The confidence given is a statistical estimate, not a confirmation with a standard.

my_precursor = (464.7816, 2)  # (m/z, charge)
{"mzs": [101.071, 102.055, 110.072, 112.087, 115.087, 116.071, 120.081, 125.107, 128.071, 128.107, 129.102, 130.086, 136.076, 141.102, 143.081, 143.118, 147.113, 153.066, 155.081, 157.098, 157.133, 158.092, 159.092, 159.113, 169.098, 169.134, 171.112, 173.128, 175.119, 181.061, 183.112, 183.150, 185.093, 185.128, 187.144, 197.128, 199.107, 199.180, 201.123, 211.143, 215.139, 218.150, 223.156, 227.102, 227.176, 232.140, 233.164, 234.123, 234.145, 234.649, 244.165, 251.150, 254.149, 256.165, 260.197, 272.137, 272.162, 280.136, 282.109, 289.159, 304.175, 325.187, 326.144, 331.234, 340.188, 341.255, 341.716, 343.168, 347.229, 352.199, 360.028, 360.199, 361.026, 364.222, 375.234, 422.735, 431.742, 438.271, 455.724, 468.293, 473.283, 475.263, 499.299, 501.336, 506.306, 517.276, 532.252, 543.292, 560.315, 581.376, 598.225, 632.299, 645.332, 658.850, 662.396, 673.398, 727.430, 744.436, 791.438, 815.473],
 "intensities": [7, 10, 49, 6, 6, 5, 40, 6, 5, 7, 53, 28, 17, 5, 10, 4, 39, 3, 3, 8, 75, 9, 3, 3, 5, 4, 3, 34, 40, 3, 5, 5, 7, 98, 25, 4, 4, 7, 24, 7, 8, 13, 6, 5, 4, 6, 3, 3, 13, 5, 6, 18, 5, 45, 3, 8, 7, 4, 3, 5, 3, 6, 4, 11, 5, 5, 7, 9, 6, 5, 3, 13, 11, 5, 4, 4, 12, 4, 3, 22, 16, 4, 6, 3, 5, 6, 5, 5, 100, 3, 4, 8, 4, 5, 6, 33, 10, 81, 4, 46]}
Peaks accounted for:
m/z 112.087: R-NH3 immonium
m/z 115.087: int AA-CO
m/z 143.081: int AA
m/z 157.133: a2
m/z 158.092: y1-NH3
m/z 173.128: int IS-CO
m/z 175.119: y1
m/z 183.112: int IS-H2O
m/z 185.128: b2
m/z 201.123: int IS
m/z 254.149: int AIS-H2O
m/z 256.165: b3
m/z 272.137: y2-NH3
m/z 272.162: int AIS
m/z 289.159: y2
m/z 360.199: y3
m/z 438.271: b5-H2O
m/z 473.283: y4
m/z 543.292: y5-NH3
m/z 560.315: y5
m/z 673.398: y6
m/z 744.436: y7
m/z 815.473: y8
Best candidate: IAAISIANR
P(correct): 99%
Modified residues: none
Formula: C40H73N13O12
Monoisotopic mass: 927.5502 Da
Neutral mass: 927.549 Da

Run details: The analysed material came from Drosophila melanogaster. Peptides were generated by digestion with trypsin. The instrument was Q Exactive, and the fragmentation method was HCD.